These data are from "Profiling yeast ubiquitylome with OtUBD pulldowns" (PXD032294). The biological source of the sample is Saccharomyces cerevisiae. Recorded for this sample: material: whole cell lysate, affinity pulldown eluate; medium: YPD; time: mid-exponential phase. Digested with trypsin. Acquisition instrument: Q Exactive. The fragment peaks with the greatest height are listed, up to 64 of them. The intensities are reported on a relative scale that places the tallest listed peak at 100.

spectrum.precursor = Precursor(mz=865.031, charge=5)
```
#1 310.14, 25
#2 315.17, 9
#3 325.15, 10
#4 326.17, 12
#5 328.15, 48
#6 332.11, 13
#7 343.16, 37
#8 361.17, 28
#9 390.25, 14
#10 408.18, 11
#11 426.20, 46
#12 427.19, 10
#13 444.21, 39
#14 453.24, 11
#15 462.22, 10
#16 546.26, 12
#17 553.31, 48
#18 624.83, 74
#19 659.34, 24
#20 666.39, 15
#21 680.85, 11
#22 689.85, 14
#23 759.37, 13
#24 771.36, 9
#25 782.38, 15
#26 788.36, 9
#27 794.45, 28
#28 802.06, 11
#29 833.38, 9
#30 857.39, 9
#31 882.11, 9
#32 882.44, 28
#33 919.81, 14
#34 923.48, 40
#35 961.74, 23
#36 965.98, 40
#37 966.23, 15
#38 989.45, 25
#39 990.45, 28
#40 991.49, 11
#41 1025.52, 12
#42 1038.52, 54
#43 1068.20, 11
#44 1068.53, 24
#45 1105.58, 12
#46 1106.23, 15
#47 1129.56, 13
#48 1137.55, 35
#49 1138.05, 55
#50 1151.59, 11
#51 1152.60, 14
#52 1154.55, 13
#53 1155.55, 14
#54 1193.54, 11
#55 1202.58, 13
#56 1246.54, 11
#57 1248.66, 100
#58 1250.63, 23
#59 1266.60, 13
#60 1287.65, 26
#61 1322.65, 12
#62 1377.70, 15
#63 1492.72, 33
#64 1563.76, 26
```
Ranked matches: {"TTSATPETFALESDLLLEKPHFESIADEPLDEQIYSKR": "highly likely"}
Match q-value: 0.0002
Species: Saccharomyces cerevisiae
Neutral mass: 4320.119 Da
Order taken from the database: T1-A4, P6-L15, L17-K19, P20-E23, S24-I25, S36-R38
Identified fragments:
  310.14 internal TPE-H2O
  326.17 internal PLD
  328.15 internal TPE
  332.11 internal ESD
  343.16 b_4-H2O
  361.17 b_4
  390.25 y_3
  444.21 b_5-H2O
  453.24 y_7-H2O 2+
  462.22 b_5
  546.26 internal PETFA
  553.31 y_4
  624.83 y_10 2+
  659.34 internal PETFAL
  666.39 y_5
  680.85 y_11-NH3 2+
  771.36 b_8-H2O
  782.38 y_13 2+
  794.45 y_6
  882.11 y_22 3+
  882.44 y_15 2+
  919.81 y_23 3+
  923.48 y_7
  989.45 b_10-H2O
  990.45 b_10-H2O M+1
  1038.52 y_8
  1137.55 y_19 2+
  1138.05 y_19 2+ M+1
  1151.59 y_9
  1152.60 y_9 M+1
  1248.66 y_10
  1322.65 y_22 2+
  1377.70 y_11
  1492.72 y_12
  1563.76 y_13